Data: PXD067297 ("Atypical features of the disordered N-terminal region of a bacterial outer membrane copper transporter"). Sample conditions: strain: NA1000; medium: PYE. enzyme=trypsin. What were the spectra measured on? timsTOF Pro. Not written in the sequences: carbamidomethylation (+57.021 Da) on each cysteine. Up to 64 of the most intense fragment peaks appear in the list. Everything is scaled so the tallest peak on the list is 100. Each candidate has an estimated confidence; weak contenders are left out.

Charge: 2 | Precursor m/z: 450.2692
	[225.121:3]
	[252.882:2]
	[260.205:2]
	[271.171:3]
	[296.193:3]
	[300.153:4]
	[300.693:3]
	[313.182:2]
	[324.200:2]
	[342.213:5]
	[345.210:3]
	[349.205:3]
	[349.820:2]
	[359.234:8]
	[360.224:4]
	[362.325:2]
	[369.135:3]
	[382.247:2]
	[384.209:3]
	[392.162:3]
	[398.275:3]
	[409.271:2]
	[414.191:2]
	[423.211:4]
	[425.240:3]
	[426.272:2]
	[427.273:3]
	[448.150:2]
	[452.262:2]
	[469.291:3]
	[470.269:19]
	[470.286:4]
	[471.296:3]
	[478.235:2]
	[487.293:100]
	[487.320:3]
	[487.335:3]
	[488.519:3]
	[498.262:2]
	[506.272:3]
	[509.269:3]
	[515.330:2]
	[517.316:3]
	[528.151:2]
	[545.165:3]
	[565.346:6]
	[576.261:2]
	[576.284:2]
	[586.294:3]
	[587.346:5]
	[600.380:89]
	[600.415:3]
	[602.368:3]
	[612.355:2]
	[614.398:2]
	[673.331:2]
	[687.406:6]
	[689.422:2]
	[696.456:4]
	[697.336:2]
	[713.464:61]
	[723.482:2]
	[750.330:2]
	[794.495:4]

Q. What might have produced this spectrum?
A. DALIQALR
Confidence in the match: 95%
Lower-ranked matches: none

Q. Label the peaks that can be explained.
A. y2-NH3 at 271.171, b3 at 300.153, y5²⁺ at 300.693, y3-NH3 at 342.213, y3 at 359.234, y4-NH3 at 470.269, y4 at 487.293, y5 at 600.380, y6 at 713.464